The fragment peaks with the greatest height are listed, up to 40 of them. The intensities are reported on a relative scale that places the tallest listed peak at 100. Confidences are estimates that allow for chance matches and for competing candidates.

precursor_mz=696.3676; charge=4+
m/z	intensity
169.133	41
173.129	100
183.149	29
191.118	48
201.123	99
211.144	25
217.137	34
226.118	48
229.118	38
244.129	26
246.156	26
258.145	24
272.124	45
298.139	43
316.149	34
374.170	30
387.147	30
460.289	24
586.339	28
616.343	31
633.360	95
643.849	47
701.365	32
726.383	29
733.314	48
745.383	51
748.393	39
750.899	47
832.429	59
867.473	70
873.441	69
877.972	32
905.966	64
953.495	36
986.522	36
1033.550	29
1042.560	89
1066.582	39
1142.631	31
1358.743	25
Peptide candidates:
* N[Deamidated]GVDLSIGSALFLHNTFKPHPEFLK | 0.80
What each peak is:
mz,ion
244.129,a3
258.145,internal SIG
272.124,b3
298.139,internal DLS-H2O
316.149,internal DLS
374.170,internal PEF
387.147,b4
633.360,y5
867.473,y7
877.972,y14(2+)
1033.550,y18-NH3(2+)
1142.631,y9

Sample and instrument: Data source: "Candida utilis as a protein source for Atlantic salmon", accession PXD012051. Derived from Salmo salar. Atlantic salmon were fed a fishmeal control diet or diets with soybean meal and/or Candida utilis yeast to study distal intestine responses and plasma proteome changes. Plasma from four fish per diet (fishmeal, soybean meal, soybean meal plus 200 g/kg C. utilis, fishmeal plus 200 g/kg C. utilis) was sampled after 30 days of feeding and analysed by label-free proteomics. Recorded for this sample: material: blood plasma. Proteins were cut into peptides with trypsin. Run on Q Exactive.